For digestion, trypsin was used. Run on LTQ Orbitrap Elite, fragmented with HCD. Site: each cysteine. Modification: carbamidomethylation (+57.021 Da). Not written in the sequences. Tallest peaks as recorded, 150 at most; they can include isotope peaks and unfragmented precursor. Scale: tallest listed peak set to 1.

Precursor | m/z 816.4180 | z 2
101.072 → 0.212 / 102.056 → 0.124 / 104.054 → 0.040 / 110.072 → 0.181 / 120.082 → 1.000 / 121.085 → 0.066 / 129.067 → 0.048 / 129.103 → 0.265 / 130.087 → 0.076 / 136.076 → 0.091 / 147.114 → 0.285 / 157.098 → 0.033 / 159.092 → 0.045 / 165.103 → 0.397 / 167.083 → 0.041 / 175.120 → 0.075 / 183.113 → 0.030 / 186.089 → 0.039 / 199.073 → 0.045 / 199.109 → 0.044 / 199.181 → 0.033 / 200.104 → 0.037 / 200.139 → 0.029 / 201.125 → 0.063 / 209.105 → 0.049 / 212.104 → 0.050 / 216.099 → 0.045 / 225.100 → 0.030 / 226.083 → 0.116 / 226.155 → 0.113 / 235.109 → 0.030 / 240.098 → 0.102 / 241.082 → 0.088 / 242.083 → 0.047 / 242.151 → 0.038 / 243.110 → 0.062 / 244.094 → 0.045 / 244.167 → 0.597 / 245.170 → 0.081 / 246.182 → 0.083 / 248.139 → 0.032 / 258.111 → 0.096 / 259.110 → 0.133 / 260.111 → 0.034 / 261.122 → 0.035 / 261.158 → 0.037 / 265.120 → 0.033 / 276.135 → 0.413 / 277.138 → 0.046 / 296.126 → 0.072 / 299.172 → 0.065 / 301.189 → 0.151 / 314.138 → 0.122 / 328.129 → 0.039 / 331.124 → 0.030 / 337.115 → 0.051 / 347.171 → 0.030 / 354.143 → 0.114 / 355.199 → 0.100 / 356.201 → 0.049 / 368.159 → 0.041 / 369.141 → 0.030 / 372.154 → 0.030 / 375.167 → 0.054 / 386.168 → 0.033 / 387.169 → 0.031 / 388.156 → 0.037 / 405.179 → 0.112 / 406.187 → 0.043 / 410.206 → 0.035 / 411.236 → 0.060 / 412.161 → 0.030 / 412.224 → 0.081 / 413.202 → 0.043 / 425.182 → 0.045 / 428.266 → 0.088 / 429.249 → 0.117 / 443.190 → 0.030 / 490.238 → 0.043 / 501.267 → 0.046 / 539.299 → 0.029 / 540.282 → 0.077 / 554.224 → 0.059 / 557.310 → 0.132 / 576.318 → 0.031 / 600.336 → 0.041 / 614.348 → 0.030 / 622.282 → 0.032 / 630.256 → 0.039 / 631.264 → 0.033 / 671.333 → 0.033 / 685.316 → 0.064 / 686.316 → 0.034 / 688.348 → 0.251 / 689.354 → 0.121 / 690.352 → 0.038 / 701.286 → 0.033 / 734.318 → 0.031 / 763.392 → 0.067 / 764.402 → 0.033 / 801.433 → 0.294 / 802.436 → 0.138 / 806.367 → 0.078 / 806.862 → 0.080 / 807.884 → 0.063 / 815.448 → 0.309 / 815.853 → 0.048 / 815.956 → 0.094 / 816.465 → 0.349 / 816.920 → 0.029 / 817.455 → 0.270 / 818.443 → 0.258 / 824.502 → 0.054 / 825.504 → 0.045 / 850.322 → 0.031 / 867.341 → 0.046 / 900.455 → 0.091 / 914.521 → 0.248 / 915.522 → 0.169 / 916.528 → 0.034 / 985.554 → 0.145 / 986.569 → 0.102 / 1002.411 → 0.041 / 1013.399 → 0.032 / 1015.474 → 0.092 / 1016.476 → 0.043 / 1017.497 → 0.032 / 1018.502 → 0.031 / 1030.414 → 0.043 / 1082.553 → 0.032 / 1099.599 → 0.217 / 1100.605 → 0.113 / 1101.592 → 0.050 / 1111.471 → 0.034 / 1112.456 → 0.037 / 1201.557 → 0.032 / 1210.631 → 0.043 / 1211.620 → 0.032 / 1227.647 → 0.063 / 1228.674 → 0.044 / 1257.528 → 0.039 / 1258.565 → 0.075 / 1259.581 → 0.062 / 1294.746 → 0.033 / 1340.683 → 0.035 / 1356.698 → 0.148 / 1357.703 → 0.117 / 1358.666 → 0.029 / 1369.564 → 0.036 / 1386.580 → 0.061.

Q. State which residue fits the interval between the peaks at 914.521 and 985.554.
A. It works out to 71.033, which fits alanine (A) (residue mass 71.037).

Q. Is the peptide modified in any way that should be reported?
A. No modification to report.

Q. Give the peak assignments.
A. y1 at 147.114, y2 at 244.167, y3 at 301.189, y4 at 429.249, y5 at 557.310, y6 at 688.348, y7 at 801.433, y8 at 914.521, y9 at 985.554, y10 at 1099.599, y12 at 1356.698, b2 at 276.135, b3 at 405.179, y1-H2O at 129.103, y1-NH3 at 130.087, y2-H2O at 226.155, y4-H2O at 411.236, y4-NH3 at 412.224, y5-NH3 at 540.282, y11-NH3 at 1210.631, b2-NH3 at 259.110, b3-NH3 at 388.156, b5-NH3 at 630.256, b6-NH3 at 701.286, a2 at 248.139, int NA at 186.089, int QE-H2O at 240.098, int QN at 243.110, int QE at 258.111, int NAL at 299.172, int EQN-H2O at 354.143, int QEQ-H2O at 368.159, int EQN at 372.154, int QEQ at 386.168, int EQNA at 443.190, Q immonium at 101.072, E immonium at 102.056, M immonium at 104.054, F immonium at 120.082, F immonium iso1 at 121.085, y2 iso1 at 245.170, b2-NH3 iso1 at 260.111, b2 iso1 at 277.138, b5-NH3 iso1 at 631.264, y6 iso1 at 689.354, y6 iso2 at 690.352, y7 iso1 at 802.436, y8 iso1 at 915.522, y8 iso2 at 916.528, y10 iso1 at 1100.605, y12 iso1 at 1357.703

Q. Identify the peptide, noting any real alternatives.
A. FQEQNALLMQQGPK
Match confidence: 99%